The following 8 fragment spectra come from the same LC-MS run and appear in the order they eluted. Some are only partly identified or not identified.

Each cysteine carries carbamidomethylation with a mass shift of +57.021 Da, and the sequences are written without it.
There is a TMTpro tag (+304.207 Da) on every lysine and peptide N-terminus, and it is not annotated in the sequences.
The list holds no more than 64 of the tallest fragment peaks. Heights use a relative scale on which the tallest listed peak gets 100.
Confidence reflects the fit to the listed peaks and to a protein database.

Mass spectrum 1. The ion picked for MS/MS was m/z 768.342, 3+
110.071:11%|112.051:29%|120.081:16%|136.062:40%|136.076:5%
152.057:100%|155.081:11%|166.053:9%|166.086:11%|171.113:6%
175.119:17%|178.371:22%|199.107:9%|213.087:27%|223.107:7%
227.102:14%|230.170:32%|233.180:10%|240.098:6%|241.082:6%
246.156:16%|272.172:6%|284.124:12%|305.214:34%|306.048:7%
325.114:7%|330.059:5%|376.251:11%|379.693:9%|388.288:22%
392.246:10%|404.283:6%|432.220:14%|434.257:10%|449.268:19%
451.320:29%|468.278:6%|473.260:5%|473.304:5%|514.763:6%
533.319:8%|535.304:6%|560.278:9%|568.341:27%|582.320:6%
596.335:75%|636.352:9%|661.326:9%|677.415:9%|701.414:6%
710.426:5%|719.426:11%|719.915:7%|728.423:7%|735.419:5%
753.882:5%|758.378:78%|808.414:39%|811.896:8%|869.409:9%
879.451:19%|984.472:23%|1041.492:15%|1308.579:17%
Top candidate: SGFPDAS(+79.97)SEGPEPTQGEAR, probability 0.50; alternatively SGFPDASS(+79.97)EGPEPTQGEAR, probability 0.45
Fragment ions, taking the likeliest candidate:
120.081 imm(F)
175.119 y1+
246.156 y2+
284.124 int. PDA
305.214 tag ion
379.693 y7++
392.246 b1+
432.220 y4+
449.268 b2+
560.278 y5+
568.341 a3+
596.335 b3+
661.326 y6+
758.378 y7+
808.414 b5+
869.409 y8-H2O+
879.451 b6+
984.472 y9+
1041.492 y10+

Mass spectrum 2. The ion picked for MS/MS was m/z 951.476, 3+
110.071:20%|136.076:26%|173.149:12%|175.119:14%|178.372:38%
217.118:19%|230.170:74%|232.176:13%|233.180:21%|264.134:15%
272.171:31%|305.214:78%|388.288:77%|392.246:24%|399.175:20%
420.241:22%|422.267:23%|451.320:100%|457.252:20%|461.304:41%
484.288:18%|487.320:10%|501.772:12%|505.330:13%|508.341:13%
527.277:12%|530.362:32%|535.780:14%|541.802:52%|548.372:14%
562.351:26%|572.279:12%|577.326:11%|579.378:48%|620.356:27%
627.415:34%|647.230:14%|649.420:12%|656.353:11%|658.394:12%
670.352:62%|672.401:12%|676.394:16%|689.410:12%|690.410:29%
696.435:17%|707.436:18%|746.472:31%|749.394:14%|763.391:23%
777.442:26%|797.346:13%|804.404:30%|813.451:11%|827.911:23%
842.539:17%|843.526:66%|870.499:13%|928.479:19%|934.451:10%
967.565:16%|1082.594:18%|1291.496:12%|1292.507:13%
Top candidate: DKDDQEWESTS(+79.97)PPKPT, probability 0.60; alternatively DKDDQEWES(+79.97)TSPPKPT, probability 0.25; alternatively DKDDQEWEST(+79.97)SPPKPT, probability 0.10
Fragment ions, taking the likeliest candidate:
217.118 y2+
305.214 tag ion
392.246 a1+
420.241 b1+
422.267 y5++
484.288 b3++
541.802 b4++
627.415 int. PPK
649.420 y3+
670.352 b6++
746.472 y4+
763.391 b7++
827.911 b8++
843.526 y5+
967.565 b3+
1082.594 b4+

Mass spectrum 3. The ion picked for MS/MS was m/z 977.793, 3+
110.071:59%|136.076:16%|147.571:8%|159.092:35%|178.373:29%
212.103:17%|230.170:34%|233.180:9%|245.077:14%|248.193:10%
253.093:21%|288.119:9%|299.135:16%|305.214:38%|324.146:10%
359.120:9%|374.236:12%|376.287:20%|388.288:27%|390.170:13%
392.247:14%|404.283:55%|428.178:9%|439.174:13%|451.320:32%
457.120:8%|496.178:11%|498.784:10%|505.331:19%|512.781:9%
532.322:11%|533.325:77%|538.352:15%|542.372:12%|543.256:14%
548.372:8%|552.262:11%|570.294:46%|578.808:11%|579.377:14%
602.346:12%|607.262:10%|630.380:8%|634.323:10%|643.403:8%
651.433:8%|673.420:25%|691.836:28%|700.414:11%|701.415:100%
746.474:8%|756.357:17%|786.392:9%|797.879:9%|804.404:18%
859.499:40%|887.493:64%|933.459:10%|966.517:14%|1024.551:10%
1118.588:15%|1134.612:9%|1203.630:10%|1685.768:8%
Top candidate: VEPAWHDQDET(+79.97)SSVKSDGAGGA, probability 0.50; alternatively VEPAWHDQDETSS(+79.97)VKSDGAGGA, probability 0.30; alternatively VEPAWHDQDETS(+79.97)SVKSDGAGGA, probability 0.15
Fragment ions, taking the likeliest candidate:
110.071 imm(H)
159.092 imm(W)
245.077 int. DE
253.093 int. HD
305.214 tag ion
324.146 int. WH
359.120 int. DQD
376.287 a1+
404.283 b1+
439.174 int. WHD
496.178 int. HDQD
505.331 a2+
512.781 b6++
533.325 b2+
570.294 b7++
607.262 int. PAWHD
630.380 b3+
634.323 b8++
673.420 a4+
691.836 b9++
701.415 b4+
756.357 b10++
797.879 b11-H3PO4++
859.499 a5+
887.493 b5+
966.517 y8+
1024.551 b6+
1134.612 y10-H2O+

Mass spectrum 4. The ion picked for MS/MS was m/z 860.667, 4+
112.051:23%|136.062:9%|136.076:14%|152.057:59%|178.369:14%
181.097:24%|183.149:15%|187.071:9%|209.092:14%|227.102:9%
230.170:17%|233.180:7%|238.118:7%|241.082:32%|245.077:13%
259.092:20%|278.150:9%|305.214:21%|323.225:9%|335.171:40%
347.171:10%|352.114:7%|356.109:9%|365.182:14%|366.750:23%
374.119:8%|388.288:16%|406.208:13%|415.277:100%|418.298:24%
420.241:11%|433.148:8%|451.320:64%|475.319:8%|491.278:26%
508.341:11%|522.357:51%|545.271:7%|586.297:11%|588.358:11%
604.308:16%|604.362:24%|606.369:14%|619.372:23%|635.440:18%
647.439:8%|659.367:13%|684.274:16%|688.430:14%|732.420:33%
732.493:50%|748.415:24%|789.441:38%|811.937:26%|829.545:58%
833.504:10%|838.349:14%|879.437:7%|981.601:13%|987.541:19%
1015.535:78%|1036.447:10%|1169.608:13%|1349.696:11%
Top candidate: LGEQGPEPGPT(+79.97)PPQT(+79.97)PT(+79.97)PPSTPPLAK, probability 0.80
Fragment ions:
187.071 int. GE
209.092 int. PE-H2O
227.102 int. PE
305.214 tag ion
366.750 y4++
415.277 y5++
418.298 b1+
433.148 int. PGPT(+79.97)
451.320 y1+
475.319 b2+
522.357 y2+
604.362 b3+
606.369 y9++
635.440 y3+
732.420 b4+
732.493 y4+
789.441 b5+
829.545 y5+
987.541 a7+
1015.535 b7+
1169.608 b9+
1349.696 b11-H3PO4+

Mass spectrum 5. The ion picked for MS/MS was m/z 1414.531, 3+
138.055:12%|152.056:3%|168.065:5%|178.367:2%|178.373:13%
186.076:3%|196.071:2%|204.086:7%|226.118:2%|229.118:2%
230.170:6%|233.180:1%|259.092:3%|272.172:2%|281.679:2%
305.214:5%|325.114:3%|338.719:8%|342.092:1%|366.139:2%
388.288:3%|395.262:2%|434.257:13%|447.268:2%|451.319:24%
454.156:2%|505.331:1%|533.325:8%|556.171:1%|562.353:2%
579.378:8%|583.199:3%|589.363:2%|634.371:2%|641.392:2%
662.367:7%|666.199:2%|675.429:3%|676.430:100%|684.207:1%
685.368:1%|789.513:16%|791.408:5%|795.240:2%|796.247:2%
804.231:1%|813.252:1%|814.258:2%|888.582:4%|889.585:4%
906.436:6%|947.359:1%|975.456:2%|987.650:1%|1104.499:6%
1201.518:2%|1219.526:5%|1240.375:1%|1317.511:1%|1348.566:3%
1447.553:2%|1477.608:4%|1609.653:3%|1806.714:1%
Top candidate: EVEEDS(+79.97)EDEEMS(+79.97)EDEDDS(+79.97)S(+79.97)GEEEVVIPQK, probability 0.98
Fragment ions:
226.118 int. PQ
229.118 int. VE
259.092 int. EE
281.679 y2-NH3++
305.214 tag ion
338.719 y3++
395.262 y4++
434.257 b1+
451.319 y1+
505.331 a2+
533.325 b2+
562.353 y2-NH3+
579.378 y2+
634.371 a3+
662.367 b3+
676.430 y3+
789.513 y4+
791.408 b4+
888.582 y5+
889.585 y5+ isotope
906.436 b5+
975.456 b6-H3PO4+
987.650 y6+
1104.499 b7-H3PO4+
1219.526 b8-H3PO4+
1317.511 b8+
1348.566 b9-H3PO4+
1477.608 b10-H3PO4+

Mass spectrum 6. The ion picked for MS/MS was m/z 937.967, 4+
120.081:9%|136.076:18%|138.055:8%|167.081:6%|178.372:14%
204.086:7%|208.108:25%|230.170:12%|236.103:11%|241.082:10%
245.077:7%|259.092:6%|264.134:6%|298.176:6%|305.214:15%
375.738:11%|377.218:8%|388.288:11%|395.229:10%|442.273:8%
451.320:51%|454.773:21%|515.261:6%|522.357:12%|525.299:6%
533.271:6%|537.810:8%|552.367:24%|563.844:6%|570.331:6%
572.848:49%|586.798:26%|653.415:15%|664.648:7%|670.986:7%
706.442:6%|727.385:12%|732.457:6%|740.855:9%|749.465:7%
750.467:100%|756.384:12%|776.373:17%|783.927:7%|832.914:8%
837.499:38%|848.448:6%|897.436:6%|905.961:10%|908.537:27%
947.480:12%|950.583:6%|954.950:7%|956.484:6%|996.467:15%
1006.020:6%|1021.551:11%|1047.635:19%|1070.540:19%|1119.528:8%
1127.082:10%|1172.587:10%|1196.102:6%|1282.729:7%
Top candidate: HQVRT(+79.97)PS(+79.97)PLALEDTVELSS(+79.97)PPLSPTTK, probability 0.85; alternatively HQVRT(+79.97)PS(+79.97)PLALEDTVELS(+79.97)SPPLSPTTK, probability 0.15
Fragment ions, taking the likeliest candidate:
245.077 int. ED
298.176 int. PLS
305.214 tag ion
375.738 y4++
395.229 int. PPLS
442.273 b1+
451.320 y1+
454.773 b5-H3PO4++
552.367 y2+
563.844 y8-H2O++
570.331 b2+
572.848 y8++
586.798 b7-H3PO4++
653.415 y3+
727.385 b10-H3PO4++
732.457 y4-H2O+
740.855 b9++
750.467 y4+
776.373 b10++
783.927 b11-H3PO4++
832.914 b11++
837.499 y5+
848.448 b12-H3PO4++
897.436 b12++
905.961 b13-H3PO4++
908.537 b5-H3PO4+
950.583 y6+
954.950 b13++
956.484 b14-H3PO4++
996.467 b14-H2O++
1006.020 b15-H3PO4++
1047.635 y7+
1070.540 b16-H3PO4++
1119.528 b16++
1127.082 b17-H3PO4++
1172.587 b7-H3PO4+

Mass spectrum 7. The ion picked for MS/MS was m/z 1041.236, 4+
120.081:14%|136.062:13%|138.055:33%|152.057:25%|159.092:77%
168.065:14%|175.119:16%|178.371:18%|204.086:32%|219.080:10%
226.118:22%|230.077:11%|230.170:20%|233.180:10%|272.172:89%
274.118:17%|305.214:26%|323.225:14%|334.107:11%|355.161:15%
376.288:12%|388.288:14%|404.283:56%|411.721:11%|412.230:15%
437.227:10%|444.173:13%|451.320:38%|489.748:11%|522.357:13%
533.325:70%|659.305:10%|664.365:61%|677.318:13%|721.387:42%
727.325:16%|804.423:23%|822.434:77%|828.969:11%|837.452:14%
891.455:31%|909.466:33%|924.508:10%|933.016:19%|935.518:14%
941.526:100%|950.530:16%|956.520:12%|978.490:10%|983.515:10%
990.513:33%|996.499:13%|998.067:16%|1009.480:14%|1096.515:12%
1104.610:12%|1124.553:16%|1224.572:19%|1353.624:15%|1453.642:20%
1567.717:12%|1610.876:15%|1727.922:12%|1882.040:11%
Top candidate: VEMGTSSQNDVDM(+15.99)S(+79.97)WIPQETLNQINKAS(+79.97)PR via the M+2 peak, probability 0.98
Fragment ions:
159.092 imm(W)
175.119 y1+
226.118 int. PQ
230.077 int. ND
272.172 y2+
305.214 tag ion
355.161 int. PQE
376.288 a1+
404.283 b1+
412.230 y4-H3PO4+
444.173 int. NDVD
533.325 b2+
664.365 b3+
721.387 b4+
804.423 b5-H2O+
822.434 b5+
828.969 y12-H3PO4++
891.455 b6-H2O+
909.466 b6+
941.526 y14-H3PO4++
978.490 b7-H2O+
990.513 y14++
996.499 b7+
998.067 y15-H3PO4++
1124.553 b8+
1353.624 b10+
1567.717 b12+
1882.040 y14-H3PO4+

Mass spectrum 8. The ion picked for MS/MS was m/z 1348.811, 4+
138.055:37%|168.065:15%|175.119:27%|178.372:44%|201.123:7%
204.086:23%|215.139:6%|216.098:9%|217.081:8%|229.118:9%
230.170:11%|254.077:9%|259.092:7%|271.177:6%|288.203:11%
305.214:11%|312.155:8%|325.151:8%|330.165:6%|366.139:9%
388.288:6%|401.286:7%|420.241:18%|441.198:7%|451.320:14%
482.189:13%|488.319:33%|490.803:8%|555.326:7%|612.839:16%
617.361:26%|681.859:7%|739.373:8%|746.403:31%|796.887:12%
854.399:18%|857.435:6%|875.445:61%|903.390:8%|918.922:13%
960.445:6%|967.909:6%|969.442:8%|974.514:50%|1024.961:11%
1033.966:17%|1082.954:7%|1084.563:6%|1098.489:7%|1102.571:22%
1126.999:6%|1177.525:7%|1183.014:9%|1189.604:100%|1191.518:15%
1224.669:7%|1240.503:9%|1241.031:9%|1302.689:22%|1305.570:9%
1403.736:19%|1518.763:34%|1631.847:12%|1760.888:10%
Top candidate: DKQEDS(+79.97)S(+79.97)DDDETEEGEVEDENSS(+79.97)DVELDTLSQVEEESLLR, probability 0.50; alternatively DKQEDS(+79.97)S(+79.97)DDDETEEGEVEDENS(+79.97)SDVELDTLSQVEEESLLR, probability 0.45
Fragment ions, taking the likeliest candidate:
175.119 y1+
201.123 int. LS
215.139 int. TL
216.098 int. SQ
217.081 int. DT
229.118 int. EV
259.092 int. EE
271.177 y2-NH3+
288.203 y2+
305.214 tag ion
312.155 int. LDT-H2O
330.165 int. LDT
401.286 y3+
420.241 b1+
488.319 y4+
490.803 b3++
555.326 b4++
612.839 b5++
617.361 y5+
746.403 y6+
857.435 y7-H2O+
875.445 y7+
903.390 b10-H3PO4++
967.909 b11-H3PO4++
974.514 y8+
1082.954 b13-H3PO4++
1084.563 y9-H2O+
1102.571 y9+
1189.604 y10+
1224.669 b5+
1240.503 b16-H3PO4++
1302.689 y11+
1403.736 y12+
1518.763 y13+
1631.847 y14+
1760.888 y15+

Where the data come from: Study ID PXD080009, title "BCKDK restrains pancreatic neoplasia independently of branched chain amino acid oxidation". The sample comes from Mus musculus. Sample details: material: pancreas tissue; extract: phosphopeptide enrichment (Fe-NTA). Proteolysis was carried out with trypsin. Run on Orbitrap Fusion Lumos, fragmented with HCD.